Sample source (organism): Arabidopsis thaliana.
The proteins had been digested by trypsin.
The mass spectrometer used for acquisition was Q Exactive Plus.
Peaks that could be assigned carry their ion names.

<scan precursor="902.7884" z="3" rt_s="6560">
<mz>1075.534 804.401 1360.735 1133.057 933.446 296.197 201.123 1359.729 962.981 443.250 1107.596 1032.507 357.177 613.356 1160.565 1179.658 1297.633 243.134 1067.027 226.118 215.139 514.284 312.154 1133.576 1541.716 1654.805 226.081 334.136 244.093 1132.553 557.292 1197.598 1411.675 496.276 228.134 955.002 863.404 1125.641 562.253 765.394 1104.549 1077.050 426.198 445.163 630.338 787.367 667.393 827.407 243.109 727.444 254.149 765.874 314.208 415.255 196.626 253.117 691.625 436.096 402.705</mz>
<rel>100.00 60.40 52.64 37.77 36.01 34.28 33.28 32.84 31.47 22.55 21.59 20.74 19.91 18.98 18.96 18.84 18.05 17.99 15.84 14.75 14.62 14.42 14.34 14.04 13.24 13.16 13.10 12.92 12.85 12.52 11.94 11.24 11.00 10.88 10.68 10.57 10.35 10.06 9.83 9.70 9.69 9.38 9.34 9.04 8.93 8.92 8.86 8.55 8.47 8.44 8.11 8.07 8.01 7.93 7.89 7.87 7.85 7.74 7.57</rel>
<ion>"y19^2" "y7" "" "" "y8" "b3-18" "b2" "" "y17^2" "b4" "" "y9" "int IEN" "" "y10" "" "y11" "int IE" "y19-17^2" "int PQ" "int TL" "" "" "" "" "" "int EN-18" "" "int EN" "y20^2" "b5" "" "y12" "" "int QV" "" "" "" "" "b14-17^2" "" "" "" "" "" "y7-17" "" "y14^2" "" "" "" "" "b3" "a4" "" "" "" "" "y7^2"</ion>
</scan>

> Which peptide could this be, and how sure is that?
  LSIENPQGTLLENHQVEPASTSWR, 99%

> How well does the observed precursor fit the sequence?
The mass error is +0.9 ppm, as the calculated m/z is 902.7876.

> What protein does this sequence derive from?
Histone deacetylase 5 (HDA5, Q8RX28), residues 424 to 447 (other genes whose proteins hold it: 3).